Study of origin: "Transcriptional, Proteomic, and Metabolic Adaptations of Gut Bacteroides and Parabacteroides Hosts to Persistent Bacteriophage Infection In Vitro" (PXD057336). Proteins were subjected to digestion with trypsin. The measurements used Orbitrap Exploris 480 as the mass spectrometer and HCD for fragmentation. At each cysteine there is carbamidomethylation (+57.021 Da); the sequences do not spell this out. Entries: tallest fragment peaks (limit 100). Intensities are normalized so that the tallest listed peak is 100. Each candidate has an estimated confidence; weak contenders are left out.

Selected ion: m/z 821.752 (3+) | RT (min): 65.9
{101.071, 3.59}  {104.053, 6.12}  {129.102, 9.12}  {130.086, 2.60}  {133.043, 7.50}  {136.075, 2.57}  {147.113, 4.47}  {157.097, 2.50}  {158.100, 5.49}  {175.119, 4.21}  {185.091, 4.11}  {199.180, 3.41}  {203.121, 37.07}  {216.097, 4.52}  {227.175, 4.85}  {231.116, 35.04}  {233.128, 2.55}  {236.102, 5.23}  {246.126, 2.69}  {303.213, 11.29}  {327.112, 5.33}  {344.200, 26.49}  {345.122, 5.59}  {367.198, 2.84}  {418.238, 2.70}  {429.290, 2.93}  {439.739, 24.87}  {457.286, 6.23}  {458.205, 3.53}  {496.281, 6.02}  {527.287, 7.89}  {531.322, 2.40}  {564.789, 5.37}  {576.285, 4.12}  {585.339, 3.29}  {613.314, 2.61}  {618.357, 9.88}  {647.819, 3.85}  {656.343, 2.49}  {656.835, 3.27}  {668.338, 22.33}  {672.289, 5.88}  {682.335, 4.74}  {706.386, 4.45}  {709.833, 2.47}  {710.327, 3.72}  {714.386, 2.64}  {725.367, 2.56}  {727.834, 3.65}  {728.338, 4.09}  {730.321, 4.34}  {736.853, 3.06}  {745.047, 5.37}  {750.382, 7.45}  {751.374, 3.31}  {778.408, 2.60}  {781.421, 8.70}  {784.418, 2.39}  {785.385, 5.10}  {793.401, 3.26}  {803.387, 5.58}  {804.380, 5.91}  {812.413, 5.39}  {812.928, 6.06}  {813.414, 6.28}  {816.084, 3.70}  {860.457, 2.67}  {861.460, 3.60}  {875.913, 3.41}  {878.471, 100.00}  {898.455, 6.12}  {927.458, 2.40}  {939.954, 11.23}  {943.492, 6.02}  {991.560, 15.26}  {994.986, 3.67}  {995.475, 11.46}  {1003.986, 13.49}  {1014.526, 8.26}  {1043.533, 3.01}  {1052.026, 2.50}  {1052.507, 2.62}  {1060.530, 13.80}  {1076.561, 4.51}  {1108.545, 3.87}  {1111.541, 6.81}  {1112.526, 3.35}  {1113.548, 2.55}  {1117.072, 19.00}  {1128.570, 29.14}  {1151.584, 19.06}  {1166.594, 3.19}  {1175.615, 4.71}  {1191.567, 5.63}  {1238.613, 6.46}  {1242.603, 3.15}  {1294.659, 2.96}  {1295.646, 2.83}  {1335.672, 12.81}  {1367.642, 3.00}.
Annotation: 101.071 -> imm. Q; 104.053 -> imm. M; 129.102 -> y1-H2O; 130.086 -> y1-NH3; 133.043 -> imm. C(cam); 136.075 -> imm. Y; 147.113 -> y1; 157.097 -> internal PS-CO; 185.091 -> internal PS; 199.180 -> internal LI-CO; 203.121 -> a2; 227.175 -> internal LI; 231.116 -> b2; 303.213 -> y2; 327.112 -> internal PSC-H2O; 344.200 -> b3; 345.122 -> internal PSC; 418.238 -> y3; 429.290 -> a4; 439.739 -> y7²⁺; 457.286 -> b4; 458.205 -> internal PSCL; 496.281 -> y8²⁺; 531.322 -> y4; 564.789 -> b10²⁺; 585.339 -> b5; 613.314 -> b11²⁺; 618.357 -> y5; 647.819 -> b12-H2O²⁺; 656.835 -> b12²⁺; 668.338 -> y11²⁺; 725.367 -> y12²⁺; 727.834 -> b13-H2O²⁺; 728.338 -> b13-NH3²⁺; 736.853 -> b13²⁺; 745.047 -> y19³⁺; 781.421 -> y6; 816.084 -> precursor-NH3³⁺; 860.457 -> y7-H2O; 875.913 -> y15²⁺; 878.471 -> y7; 939.954 -> y16²⁺; 943.492 -> b8; 991.560 -> y8; 994.986 -> y17-H2O²⁺; 995.475 -> y17-NH3²⁺; 1003.986 -> y17²⁺; 1014.526 -> b9; 1052.026 -> y18-NH3²⁺; 1060.530 -> y18²⁺; 1108.545 -> y19-NH3²⁺; 1111.541 -> b10-NH3; 1117.072 -> y19²⁺; 1128.570 -> b10; 1151.584 -> y9; 1166.594 -> y20²⁺; 1238.613 -> y10; 1294.659 -> b12-H2O; 1295.646 -> b12-NH3; 1335.672 -> y11
Likeliest peptide: MVLIQKDDANPSCLPYSIDRK (confident, 99%)
Chemical formula: C106H175N29O34S2 | Share of listed intensity explained: 78% | Backbone bonds with an ion: 19 of 20 | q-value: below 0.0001 | Residues the ladder does not order: none